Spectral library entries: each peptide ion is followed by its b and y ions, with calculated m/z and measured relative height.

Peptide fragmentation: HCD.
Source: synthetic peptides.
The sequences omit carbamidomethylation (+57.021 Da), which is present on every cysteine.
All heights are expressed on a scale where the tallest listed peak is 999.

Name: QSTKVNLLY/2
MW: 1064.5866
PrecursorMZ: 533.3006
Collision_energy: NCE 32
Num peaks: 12
182.081 999 y1
216.098 110 b2
295.165 371 y2
386.222 195 b7^2
442.764 42 b8^2
445.241 37 b4
544.309 67 b5
658.352 169 b6
749.456 27 y6
771.436 727 b7
884.520 122 b8
937.535 74 y8

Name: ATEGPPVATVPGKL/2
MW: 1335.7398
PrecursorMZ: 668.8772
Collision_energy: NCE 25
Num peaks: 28
132.102 3 y1
173.092 111 b2
260.197 28 y2
302.135 16 b3
317.218 43 y3
359.156 61 b4
414.271 999 y4
441.276 6 y9^2
456.209 16 b5
489.803 346 y10^2
513.340 83 y5
518.313 44 y11^2
553.262 5 b6
582.835 55 y12^2
614.387 53 y6
633.359 23 y13^2
652.330 57 b7
685.424 108 y7
723.367 32 b8
784.493 19 y8
824.415 30 b9
881.545 117 y9
923.483 146 b10
978.598 209 y10
1020.536 9 b11
1035.620 194 y11
1077.557 3 b12
1164.662 72 y12

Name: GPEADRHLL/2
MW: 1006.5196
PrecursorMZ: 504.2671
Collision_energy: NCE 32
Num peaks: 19
132.102 48 y1
155.081 558 b2
245.186 198 y2
284.124 242 b3
355.161 41 b4
362.709 32 y6^2
382.178 698 b7^2
382.245 64 y3
427.230 43 y7^2
438.720 626 b8^2
470.188 60 b5
475.756 413 y8^2
538.346 257 y4
626.289 261 b6
653.373 373 y5
724.410 977 y6
763.348 932 b7
853.453 999 y7
876.432 56 b8

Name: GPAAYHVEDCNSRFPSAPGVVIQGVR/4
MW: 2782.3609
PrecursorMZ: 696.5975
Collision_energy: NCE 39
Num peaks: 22
155.081 698 b2
175.119 702 y1
226.119 488 b3
274.187 39 y2
286.679 53 y5^2
297.156 270 b4
331.209 389 y3
459.267 635 y4
462.785 55 y9^2
572.352 999 y5
597.278 251 b6
671.420 670 y6
696.346 150 b7
770.488 136 y7
818.394 51 b23^3
827.510 347 y8
894.892 76 b16^2
924.562 194 y9
930.410 134 b17^2
940.416 50 b9
1007.447 142 b19^2
1044.518 128 y19^2

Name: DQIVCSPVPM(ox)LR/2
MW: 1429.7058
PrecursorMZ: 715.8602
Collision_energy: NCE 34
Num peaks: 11
175.119 422 y1
244.093 999 b2
288.203 62 y2
357.177 400 b3
456.245 77 b4
532.291 170 y4
728.412 200 y6
815.444 145 y7
975.475 210 y8
1074.543 118 y9
1187.628 24 y10

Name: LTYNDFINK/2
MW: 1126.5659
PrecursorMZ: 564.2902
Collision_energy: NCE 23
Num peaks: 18
147.113 48 y1
215.139 443 b2
261.156 151 y2
261.158 151 y4^2
374.240 53 y3
378.202 8 b3
457.224 173 y7^2
492.245 14 b4
507.748 106 y8^2
521.308 67 y4
607.272 26 b5
636.335 105 y5
750.378 286 y6
754.341 19 b6
867.425 17 b7
913.441 999 y7
981.468 11 b8
1014.489 336 y8

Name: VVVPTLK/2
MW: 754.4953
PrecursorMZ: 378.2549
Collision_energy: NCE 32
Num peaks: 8
147.113 167 y1
199.144 591 b2
229.652 44 y4^2
260.197 287 y2
361.245 154 y3
458.297 999 y4
557.366 541 y5
656.434 124 y6

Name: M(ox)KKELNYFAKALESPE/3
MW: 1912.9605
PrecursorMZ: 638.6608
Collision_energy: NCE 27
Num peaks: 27
148.060 112 y1
245.113 999 y2
276.138 15 b2
332.145 153 y3
380.705 9 b6^2
404.233 6 b3
461.188 12 y4
462.236 43 b7^2
496.258 5 y9^2
533.275 18 b4
535.771 44 b8^2
571.289 22 b9^2
635.337 44 b10^2
646.359 23 b5
670.855 52 b11^2
727.397 72 b12^2
760.402 49 b6
773.404 36 y7
791.919 179 b13^2
835.435 589 b14^2
844.441 95 y8
883.961 39 b15^2
883.970 39 y15^2
923.466 31 b7
991.509 41 y9
1070.534 17 b8
1141.571 26 b9

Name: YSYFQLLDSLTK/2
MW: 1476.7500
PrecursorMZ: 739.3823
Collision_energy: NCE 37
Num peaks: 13
147.113 365 y1
248.160 855 y2
251.103 999 b2
361.245 169 y3
414.166 127 b3
448.277 928 y4
563.304 759 y5
676.388 893 y6
789.472 982 y7
917.530 538 y8
1064.599 609 y9
1227.662 179 y10
1314.694 112 y11

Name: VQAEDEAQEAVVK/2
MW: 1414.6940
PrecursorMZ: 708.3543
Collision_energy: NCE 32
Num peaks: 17
147.113 221 y1
228.134 999 b2
246.181 188 y2
299.171 253 b3
345.250 97 y3
416.287 168 y4
428.214 75 b4
545.329 133 y5
658.820 48 y12^2
672.284 22 b6
673.388 127 y6
743.321 61 b7
744.425 227 y7
873.468 197 y8
988.495 332 y9
1117.537 258 y10
1188.574 966 y11

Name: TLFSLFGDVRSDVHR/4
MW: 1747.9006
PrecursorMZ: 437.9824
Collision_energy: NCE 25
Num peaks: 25
156.593 9 y2^2
175.119 41 y1
206.127 39 y3^2
215.139 247 b2
290.163 65 y7^3
312.178 19 y2
328.505 2 y8^3
347.513 21 y9^3
362.207 22 b3
385.207 8 y6^2
396.535 74 y10^3
411.246 54 y3
434.230 54 y11^3
434.741 422 y7^2
449.239 28 b4
463.241 8 y12^3
492.254 59 y8^2
512.264 71 y13^3
520.765 659 y9^2
562.324 15 b5
594.299 999 y10^2
613.305 8 y5
650.841 627 y11^2
694.357 553 y12^2
767.892 10 y13^2

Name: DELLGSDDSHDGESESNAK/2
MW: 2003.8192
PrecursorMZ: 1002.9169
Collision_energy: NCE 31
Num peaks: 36
147.113 103 y1
218.150 134 y2
245.077 999 b2
332.193 77 y3
358.161 823 b3
419.225 189 y4
471.245 84 b4
528.266 38 b5
537.228 30 y10^2
548.267 53 y5
580.744 19 y11^2
615.298 13 b6
635.299 177 y6
638.258 34 y12^2
695.771 31 y13^2
739.287 100 y14^2
764.342 19 y7
767.798 312 y15^2
821.364 255 y8
824.340 302 y16^2
845.352 26 b8
880.882 163 y17^2
929.864 14 b18^2
936.391 220 y9
945.403 44 y18^2
1069.443 44 b10
1073.449 110 y10
1160.481 137 y11
1184.470 60 b11
1275.508 75 y12
1370.534 48 b13
1390.535 89 y13
1477.567 91 y14
1534.589 355 y15
1586.609 26 b15
1647.673 63 y16

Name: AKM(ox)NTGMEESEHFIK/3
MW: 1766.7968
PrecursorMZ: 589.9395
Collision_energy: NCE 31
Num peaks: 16
147.113 999 y1
200.139 531 b2
260.197 250 y2
375.667 83 b7^2
380.703 142 y6^2
407.265 133 y3
544.324 258 y4
575.266 119 y9^2
603.777 116 y10^2
619.287 137 b6
654.300 87 y11^2
673.367 123 y5
750.327 258 b7
760.399 585 y6
889.441 538 y7
1018.484 362 y8

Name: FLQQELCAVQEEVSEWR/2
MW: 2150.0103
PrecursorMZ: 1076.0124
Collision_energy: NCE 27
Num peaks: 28
175.119 192 y1
261.160 131 b2
361.198 320 y2
389.218 235 b3
490.241 179 y3
517.277 141 b4
577.273 758 y4
646.320 427 b5
676.341 262 y5
759.404 332 b6
805.384 312 y6
881.907 98 y14^2
919.434 180 b7
934.427 375 y7
945.936 310 y15^2
990.471 268 b8
1002.478 29 y16^2
1062.485 999 y8
1089.540 386 b9
1161.553 435 y9
1217.598 75 b10
1232.591 511 y10
1346.641 80 b11
1392.621 580 y11
1505.705 312 y12
1574.752 69 b13
1634.748 110 y13
1762.807 56 y14